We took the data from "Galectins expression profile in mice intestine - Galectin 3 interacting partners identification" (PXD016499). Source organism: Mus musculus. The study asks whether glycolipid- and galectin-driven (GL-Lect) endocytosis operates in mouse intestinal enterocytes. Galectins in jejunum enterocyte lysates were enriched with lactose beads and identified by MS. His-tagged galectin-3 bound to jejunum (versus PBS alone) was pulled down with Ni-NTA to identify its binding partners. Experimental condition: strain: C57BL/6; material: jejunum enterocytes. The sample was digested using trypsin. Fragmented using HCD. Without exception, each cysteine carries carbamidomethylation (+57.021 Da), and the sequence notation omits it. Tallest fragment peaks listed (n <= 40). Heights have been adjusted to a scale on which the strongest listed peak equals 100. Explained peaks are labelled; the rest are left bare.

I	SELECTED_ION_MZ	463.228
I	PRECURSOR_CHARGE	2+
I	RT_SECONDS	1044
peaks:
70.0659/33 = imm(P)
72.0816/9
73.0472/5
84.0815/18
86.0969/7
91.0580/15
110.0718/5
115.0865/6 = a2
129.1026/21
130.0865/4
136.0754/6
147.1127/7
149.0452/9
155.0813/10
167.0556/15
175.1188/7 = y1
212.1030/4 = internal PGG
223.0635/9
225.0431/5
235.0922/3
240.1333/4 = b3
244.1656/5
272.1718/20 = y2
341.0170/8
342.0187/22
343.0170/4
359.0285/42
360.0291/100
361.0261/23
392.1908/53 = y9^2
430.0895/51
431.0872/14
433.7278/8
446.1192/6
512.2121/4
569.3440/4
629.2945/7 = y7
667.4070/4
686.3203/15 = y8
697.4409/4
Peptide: AAPGGGGGEPR (prob. 99%)
Formula: C37H60N14O14 | Theoretical neutral mass: 924.4413 Da | Bonds covered: 5 of 10 | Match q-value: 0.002 | Protein match: Mitogen-activated protein kinase 3 (Mapk3, Q63844) | Peptide ends: one end was not made by the enzyme